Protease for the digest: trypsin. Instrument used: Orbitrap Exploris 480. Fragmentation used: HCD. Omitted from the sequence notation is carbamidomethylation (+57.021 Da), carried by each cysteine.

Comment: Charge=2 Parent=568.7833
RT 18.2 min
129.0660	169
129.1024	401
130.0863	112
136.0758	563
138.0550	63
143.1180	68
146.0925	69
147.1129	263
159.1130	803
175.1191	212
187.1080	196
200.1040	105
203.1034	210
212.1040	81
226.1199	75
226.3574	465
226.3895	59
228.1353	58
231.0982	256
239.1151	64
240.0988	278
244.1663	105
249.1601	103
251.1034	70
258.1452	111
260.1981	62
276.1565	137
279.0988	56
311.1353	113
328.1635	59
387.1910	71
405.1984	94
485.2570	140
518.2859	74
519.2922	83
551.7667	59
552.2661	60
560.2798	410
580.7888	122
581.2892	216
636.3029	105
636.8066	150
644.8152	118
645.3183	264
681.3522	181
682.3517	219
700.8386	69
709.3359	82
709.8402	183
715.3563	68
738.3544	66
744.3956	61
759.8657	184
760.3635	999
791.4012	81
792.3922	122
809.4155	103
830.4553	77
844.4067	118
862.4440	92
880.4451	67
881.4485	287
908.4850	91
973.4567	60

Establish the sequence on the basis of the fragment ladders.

Precursor: m/z 568.7833; charge: 2+; neutral mass: 1135.552 Da.

y ladder, read from the C-terminal end, beginning with water plus a proton (19.018):
y1 147.1129: +128.0951 = K
y2 276.1565: +129.0436 = E
y3 405.1984: +129.0419 = E
y4 518.2859: +113.0875 = L/I
y5 681.3522: +163.0663 = Y
y6 809.4155: +128.0633 = Q
y7 880.4451: +71.0296 = A
Subtract the last y ion from the whole peptide (MH+): 256.11 = maybe Q + Q

These steps get as far as {256.11}AQYLEEK, leaving the gaps open. Mass does not tell L from I, so L stands for either.

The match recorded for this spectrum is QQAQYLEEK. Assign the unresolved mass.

- QQ: calculated 256.117, observed 256.11
Its calculated mass is 1135.551 Da, and the precursor gives 1135.552.

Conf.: 99%
Identified fragments: 129.1024 y1-H2O, 130.0863 y1-NH3, 136.0758 Imm-Y, 147.1129 y1, 239.1151 b2-H2O, 240.0988 b2-NH3, 258.1452 y2-H2O, 276.1565 y2, 311.1353 b3-NH3, 328.1635 b3, 387.1910 y3-H2O, 405.1984 y3, 518.2859 y4, 560.2798 p-NH3++, 681.3522 y5, 715.3563 b6-NH3, 791.4012 y6-H2O, 792.3922 y6-NH3, 809.4155 y6, 862.4440 y7-H2O, 880.4451 y7